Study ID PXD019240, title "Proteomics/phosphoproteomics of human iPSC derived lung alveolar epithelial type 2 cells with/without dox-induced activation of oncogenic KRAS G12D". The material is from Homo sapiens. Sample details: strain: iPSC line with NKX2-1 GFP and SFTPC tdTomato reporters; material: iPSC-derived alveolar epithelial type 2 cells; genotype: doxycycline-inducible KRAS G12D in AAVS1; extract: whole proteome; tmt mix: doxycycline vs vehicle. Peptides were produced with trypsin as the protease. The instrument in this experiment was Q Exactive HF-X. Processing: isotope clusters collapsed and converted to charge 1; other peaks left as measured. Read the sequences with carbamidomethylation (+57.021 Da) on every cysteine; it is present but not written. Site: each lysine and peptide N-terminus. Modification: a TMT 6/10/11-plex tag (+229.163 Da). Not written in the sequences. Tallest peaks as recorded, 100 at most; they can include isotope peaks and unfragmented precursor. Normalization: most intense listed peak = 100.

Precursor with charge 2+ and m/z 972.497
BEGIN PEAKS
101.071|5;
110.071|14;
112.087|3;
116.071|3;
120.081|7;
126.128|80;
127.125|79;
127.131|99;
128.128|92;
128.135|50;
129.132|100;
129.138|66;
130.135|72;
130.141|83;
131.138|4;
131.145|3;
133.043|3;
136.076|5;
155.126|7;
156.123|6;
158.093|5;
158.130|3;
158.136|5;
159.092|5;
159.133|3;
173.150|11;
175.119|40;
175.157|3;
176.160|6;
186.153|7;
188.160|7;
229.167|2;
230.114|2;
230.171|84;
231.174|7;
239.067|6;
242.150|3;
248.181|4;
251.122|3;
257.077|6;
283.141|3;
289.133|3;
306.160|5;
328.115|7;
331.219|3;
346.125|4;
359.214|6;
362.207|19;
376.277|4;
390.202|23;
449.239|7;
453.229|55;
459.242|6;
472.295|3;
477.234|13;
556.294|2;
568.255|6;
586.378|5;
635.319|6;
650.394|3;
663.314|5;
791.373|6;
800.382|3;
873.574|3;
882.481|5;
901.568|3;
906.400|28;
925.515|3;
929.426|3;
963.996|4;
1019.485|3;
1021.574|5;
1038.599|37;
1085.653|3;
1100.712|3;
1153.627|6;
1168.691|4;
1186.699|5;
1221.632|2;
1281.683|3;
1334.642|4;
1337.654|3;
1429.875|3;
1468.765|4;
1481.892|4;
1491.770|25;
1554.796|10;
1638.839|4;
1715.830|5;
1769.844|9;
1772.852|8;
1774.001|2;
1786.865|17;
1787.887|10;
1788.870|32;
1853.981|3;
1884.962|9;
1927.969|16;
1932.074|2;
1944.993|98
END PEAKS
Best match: CSWQDLKDFMR
Probability: 99%
Modified residues: only the fixed ones | Calculated mass: 1942.9799 Da | Explained intensity: 74% | Cleavages seen: 10 of 10 | Protein's organism: Homo sapiens | Observed mass: 1942.979 Da | Stretches of unproven order: none
Peaks accounted for:
101.07: Q immonium
112.09: R-NH3 immonium
120.08: F immonium
126.13: tag reporter
127.13: tag reporter
127.13: tag reporter
128.13: tag reporter
128.14: tag reporter
129.13: tag reporter
129.14: tag reporter
130.14: tag reporter
130.14: tag reporter
131.14: tag reporter
131.15: tag reporter
133.04: C(cam) immonium
158.09: y1-NH3
159.09: W immonium
175.12: y1
230.17: cleaved tag
231.17: cleaved tag iso1
289.13: y2-NH3
306.16: y2
362.21: a1
390.20: b1
449.24: a2
453.23: y3
477.23: b2
568.26: y4
586.38: internal DLK
635.32: a3
663.31: b3
791.37: b4
906.40: b5
925.52: y5
1019.49: b6
1021.57: y6-NH3
1038.60: y6
1153.63: y7
1281.68: y8
1491.77: b8
1554.80: y10
1638.84: b9